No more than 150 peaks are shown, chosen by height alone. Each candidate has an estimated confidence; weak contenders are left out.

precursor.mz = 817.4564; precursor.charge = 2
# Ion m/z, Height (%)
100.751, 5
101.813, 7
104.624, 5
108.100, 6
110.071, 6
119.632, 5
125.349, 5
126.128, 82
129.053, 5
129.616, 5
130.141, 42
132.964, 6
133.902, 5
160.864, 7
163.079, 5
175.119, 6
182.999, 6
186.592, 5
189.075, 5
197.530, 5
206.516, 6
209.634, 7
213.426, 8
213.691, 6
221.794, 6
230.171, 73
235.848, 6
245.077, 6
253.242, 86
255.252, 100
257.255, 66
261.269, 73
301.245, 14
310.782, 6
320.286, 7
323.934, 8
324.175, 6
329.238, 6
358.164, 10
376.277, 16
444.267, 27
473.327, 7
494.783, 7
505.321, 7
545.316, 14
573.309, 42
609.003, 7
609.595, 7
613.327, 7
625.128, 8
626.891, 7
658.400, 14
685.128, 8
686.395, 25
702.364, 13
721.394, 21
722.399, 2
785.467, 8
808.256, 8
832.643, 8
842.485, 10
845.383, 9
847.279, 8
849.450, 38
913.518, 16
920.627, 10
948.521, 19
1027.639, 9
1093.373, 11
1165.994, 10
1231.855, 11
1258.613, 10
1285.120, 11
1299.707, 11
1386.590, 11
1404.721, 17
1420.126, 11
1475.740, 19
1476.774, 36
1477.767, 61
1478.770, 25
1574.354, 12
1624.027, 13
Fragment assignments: [(376.28, "y1"), (505.32, "y2"), (721.39, "y4"), (849.45, "y6"), (948.52, "y7"), (329.24, "b1"), (444.27, "b2"), (573.31, "b3"), (686.40, "b4"), (785.47, "b5"), (842.49, "b6"), (913.52, "b7"), (301.25, "a1"), (545.32, "a3"), (658.40, "a4"), (358.16, "internal DEI"), (230.17, "tag ion"), (126.13, "reporter"), (130.14, "reporter"), (722.40, "y4 13C")]
Proposed peptide: [+229.1629]-VDEIVGASEEK[+229.1629] - 0.99
Explained intensity: 35% | Bonds covered: 9 of 10 | Measured neutral mass: 1632.898 Da

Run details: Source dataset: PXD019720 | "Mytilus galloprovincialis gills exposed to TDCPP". Organism(s): Mytilus galloprovincialis. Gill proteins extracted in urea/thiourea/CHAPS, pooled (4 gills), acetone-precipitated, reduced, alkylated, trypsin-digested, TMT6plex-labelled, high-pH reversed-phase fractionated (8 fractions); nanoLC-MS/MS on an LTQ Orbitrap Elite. The sample: run type: fraction series; material: gills; mixed conditions: control, solvent control (acetone) and TDCPP 10 µg/L at 7 and 28 days; extract: high pH reversed-phase peptide fraction; fraction: fraction 1. Proteolytic enzyme: trypsin. Run on LTQ Orbitrap Elite.